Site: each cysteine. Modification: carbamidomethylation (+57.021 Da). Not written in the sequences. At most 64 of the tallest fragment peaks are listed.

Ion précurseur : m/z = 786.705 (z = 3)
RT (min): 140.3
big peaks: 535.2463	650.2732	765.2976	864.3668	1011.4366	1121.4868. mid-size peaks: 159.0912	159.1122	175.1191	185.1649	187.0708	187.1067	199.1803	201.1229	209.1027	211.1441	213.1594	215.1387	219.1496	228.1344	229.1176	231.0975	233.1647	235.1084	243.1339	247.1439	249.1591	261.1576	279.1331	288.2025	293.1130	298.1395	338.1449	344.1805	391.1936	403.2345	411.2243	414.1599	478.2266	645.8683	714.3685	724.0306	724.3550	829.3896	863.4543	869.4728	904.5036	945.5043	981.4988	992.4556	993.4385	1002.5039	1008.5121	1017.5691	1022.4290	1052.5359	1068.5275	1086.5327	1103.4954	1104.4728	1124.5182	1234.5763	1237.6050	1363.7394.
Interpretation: VLDSLGEDYEIIFVDDGSTDR (almost certain, 99%)
Theoretical neutral mass: 2357.0911 Da
Bonds covered: 14 of 20
Source protein: Dolichol-phosphate mannosyltransferase (dmt, O67737)
Protein's organism: Aquifex aeolicus
Matched peaks:
175.1191  y1
185.1649  a2
187.0708  int(GE)
201.1229  int(SL)
213.1594  b2
215.1387  int(EI-CO)
219.1496  int(FV-CO)
229.1176  int(LD)
233.1647  int(IF-CO)
243.1339  int(EI)
247.1439  int(FV)
261.1576  int(IF)
293.1130  int(YE)
391.1936  y3
478.2266  y4
535.2463  y5
650.2732  y6
714.3685  b7
765.2976  y7
829.3896  b8
864.3668  y8
992.4556  b9
1011.4366  y9
1103.4954  b10-H2O
1121.4868  b10
1124.5182  y10
1234.5763  b11
1237.6050  y11

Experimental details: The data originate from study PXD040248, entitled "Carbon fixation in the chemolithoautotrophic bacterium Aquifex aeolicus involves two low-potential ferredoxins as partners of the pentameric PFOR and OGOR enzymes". Organism: Aquifex aeolicus. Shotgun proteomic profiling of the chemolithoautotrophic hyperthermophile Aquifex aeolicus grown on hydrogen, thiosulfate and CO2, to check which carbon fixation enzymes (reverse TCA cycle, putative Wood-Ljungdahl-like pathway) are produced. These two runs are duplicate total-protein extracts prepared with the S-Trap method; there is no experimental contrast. Sample conditions: strain: VF5; material: cells; medium: SME mineral medium with thiosulfate under H2/CO2; time: late exponential phase; extract: total protein extract (5% SDS), S-Trap digestion. Proteins were proteolysed with trypsin. Setup: Q Exactive, HCD.